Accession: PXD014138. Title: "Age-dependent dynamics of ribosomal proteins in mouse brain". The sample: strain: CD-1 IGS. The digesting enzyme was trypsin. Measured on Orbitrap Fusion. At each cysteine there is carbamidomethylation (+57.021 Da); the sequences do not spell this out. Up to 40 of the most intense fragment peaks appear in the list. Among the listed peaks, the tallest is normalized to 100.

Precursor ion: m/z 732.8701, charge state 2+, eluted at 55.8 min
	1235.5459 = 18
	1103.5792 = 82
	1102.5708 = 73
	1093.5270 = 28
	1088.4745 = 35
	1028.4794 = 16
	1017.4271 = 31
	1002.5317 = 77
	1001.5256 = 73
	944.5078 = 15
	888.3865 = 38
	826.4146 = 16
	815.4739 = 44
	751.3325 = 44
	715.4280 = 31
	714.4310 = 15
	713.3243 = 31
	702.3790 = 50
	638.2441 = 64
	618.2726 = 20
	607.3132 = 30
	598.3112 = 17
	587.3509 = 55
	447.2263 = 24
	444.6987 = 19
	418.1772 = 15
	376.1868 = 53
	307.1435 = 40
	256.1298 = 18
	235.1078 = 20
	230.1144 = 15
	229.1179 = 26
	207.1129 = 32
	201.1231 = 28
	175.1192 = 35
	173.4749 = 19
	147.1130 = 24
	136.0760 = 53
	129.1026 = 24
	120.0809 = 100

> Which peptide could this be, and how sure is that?
YAQTGEIDGELLR, probability 99%

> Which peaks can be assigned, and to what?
{"Imm-Y": 136.08, "y1": 175.12, "a2": 207.11, "b2": 235.11, "y5": 587.35, "y11-NH3++": 607.31, "y6": 702.38, "y8": 944.51, "y9": 1001.53, "y9 isotope": 1002.53, "y10": 1102.57, "y10 isotope": 1103.58}

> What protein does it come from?
Microtubule cross-linking factor 3 (Mtcl3, Q6NZL0), residues 421 to 433.

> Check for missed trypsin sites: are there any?
None present.

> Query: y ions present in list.
y1, y5, y6, y8, y9 and y10.